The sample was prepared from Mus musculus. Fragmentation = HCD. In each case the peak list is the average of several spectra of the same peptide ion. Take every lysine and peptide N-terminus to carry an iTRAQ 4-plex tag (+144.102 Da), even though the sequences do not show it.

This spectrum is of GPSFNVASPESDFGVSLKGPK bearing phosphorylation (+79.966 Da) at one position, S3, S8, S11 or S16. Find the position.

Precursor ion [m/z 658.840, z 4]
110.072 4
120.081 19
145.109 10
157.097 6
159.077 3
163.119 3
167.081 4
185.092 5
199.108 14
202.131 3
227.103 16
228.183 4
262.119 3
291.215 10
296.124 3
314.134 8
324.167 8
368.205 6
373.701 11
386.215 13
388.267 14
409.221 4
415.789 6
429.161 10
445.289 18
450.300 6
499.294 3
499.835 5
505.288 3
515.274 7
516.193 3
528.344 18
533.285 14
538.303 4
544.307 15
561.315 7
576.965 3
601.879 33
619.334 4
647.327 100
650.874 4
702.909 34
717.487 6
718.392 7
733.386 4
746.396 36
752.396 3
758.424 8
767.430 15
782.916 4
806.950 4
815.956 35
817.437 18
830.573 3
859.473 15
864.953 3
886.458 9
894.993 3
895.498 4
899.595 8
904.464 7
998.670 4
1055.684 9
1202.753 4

With the modification at S16, the peptide reads GPSFNVASPESDFGVS[Phospho]LKGPK. What is seen for y6++ at 499.294 and y9++ at 650.874 fits S16 and does not fit S11. Evidence: y13+++ at 576.965, y9++ at 650.874 and b8 at 904.464. Fits S16. Does not fit S8. Evidence: b5 at 647.327, b6 at 746.396 and b7 at 817.437. Fits S16. Does not fit S3.

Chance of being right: 0.99
Explained peaks: [(120.08, "immonium F"), (145.11, "whole tag"), (157.10, "internal GV"), (159.08, "internal AS"), (167.08, "internal PS-H2O"), (185.09, "internal PS"), (199.11, "internal PE-CO"), (202.13, "b1"), (227.10, "internal PE"), (262.12, "internal FN"), (291.22, "y1"), (296.12, "internal SPE-H2O"), (314.13, "internal SPE"), (368.21, "b3-H2O"), (386.22, "b3"), (388.27, "y2"), (415.79, "y5++"), (429.16, "internal PESD"), (445.29, "y3"), (450.30, "y6-H3PO4++"), (499.29, "y6++"), (499.84, "y7-H3PO4++"), (505.29, "a4"), (515.27, "b4-H2O"), (528.34, "y8-H3PO4++"), (533.29, "b4"), (576.97, "y13+++"), (601.88, "y9-H3PO4++"), (619.33, "a5"), (647.33, "b5"), (650.87, "y9++"), (702.91, "y11-H3PO4++"), (717.49, "y4"), (718.39, "a6"), (746.40, "b6"), (767.43, "y12-H3PO4++"), (815.96, "y13-H3PO4++"), (817.44, "b7"), (830.57, "y5"), (859.47, "y14-H3PO4++"), (864.95, "y13++"), (886.46, "b8-H2O"), (894.99, "y15-H3PO4++"), (895.50, "y15-H3PO4++ iso1"), (899.60, "y6-H3PO4"), (904.46, "b8"), (998.67, "y7-H3PO4"), (1055.68, "y8-H3PO4"), (1202.75, "y9-H3PO4")]